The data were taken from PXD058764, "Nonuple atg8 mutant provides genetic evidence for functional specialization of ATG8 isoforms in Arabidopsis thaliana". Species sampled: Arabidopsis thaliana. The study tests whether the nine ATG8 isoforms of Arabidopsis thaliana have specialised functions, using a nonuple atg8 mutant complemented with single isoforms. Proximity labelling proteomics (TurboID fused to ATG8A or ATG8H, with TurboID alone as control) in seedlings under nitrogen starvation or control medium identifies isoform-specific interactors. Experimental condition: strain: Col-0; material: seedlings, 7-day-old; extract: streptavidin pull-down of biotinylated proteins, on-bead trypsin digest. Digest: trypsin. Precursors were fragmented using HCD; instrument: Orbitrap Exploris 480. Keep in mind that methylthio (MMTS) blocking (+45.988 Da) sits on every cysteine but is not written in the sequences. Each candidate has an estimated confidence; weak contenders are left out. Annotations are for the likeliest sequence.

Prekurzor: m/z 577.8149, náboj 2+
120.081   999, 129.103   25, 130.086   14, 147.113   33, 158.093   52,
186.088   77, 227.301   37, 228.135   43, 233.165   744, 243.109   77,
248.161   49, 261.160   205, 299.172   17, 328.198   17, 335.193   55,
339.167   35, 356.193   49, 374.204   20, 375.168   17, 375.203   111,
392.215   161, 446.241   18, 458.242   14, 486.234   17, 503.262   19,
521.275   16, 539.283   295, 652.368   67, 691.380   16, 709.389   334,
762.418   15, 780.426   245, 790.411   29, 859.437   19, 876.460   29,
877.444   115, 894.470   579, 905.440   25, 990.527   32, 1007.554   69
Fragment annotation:
* 147.113 = y1 +K
* 248.161 = y2 +T
* 335.193 = y3 +S
* 392.215 = y4 +G
* 539.283 = y5 +F
* 652.368 = y6 +I
* 709.389 = y7 +G
* 780.426 = y8 +A
* 894.470 = y9 +N
* 1007.554 = y10 +L
* 261.160 = b2 +FL
* 375.203 = b3 +N
* 446.241 = b4 +A
* 503.262 = b5 +G
* 129.103 = y1-H2O
* 130.086 = y1-NH3
* 374.204 = y4-H2O
* 521.275 = y5-H2O
* 691.380 = y7-H2O
* 762.418 = y8-H2O
* 876.460 = y9-H2O
* 877.444 = y9-NH3
* 990.527 = y10-NH3
* 486.234 = b5-NH3
* 233.165 = a2
* 158.093 = internal-NA-CO
* 186.088 = internal-NA
* 228.135 = internal-LN
* 243.109 = internal-NAG
* 299.172 = internal-LNA
* 356.193 = internal-LNAG
* 120.081 = imm(F)
First choice: FLNAGIFGSTK [99%]
PTMs: none
Theoretical neutral mass: 1153.6132 Da
Precursor mass error: +1.8 ppm
Backbone bonds with an ion: 10 of 10
From protein: Phenylalanine ammonia-lyase 1 (PAL1, P35510)
Residues: 144-154
Taxon: Arabidopsis thaliana
Measured neutral mass: 1153.615 Da
Order taken from the database: none